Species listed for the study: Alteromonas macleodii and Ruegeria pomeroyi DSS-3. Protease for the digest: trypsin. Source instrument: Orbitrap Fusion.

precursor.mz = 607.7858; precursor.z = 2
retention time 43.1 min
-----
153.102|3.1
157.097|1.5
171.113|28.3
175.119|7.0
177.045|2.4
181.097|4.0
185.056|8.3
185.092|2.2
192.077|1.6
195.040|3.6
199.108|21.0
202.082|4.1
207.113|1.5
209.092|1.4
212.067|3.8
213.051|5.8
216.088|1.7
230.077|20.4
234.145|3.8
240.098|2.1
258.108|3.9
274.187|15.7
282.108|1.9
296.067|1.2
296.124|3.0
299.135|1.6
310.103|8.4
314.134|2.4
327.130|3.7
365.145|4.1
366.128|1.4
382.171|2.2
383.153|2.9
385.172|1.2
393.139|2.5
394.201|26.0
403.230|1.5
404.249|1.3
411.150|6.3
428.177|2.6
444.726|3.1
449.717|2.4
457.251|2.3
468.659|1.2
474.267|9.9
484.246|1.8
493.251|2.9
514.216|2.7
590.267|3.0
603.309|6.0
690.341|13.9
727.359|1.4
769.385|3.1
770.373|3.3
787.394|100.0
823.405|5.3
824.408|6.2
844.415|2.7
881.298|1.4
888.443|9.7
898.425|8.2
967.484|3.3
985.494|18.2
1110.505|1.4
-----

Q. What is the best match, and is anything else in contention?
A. DNPTPSEAEVR
How sure: 0.99
Other contenders: nothing close

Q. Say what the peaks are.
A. {"internal PS-CO": 157.10, "internal PT-CO": 171.11, "y1": 175.12, "internal PT-H2O": 181.10, "internal PS": 185.09, "internal PT": 199.11, "a2": 202.08, "b2-H2O": 212.07, "b2-NH3": 213.05, "b2": 230.08, "y2": 274.19, "internal PSE-H2O": 296.12, "a3": 299.14, "b3-NH3": 310.10, "internal PSE": 314.13, "b3": 327.13, "internal PSEA": 385.17, "y7++": 394.20, "y3": 403.23, "b4-NH3": 411.15, "b4": 428.18, "y8++": 444.73, "y4": 474.27, "y9-H2O++": 484.25, "y9++": 493.25, "internal PSEAE": 514.22, "y5": 603.31, "y6": 690.34, "y7-H2O": 769.39, "y7-NH3": 770.37, "y7": 787.39, "y8": 888.44, "y9-H2O": 967.48, "y9": 985.49}

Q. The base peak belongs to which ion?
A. m/z 787.394 represents y7, namely the last 7 residues (PSEAEVR), charge 1+.

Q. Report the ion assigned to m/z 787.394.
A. What appears at m/z 787.394 is y7, namely the last 7 residues (PSEAEVR), charge 1+.

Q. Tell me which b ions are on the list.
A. b2, b3 and b4.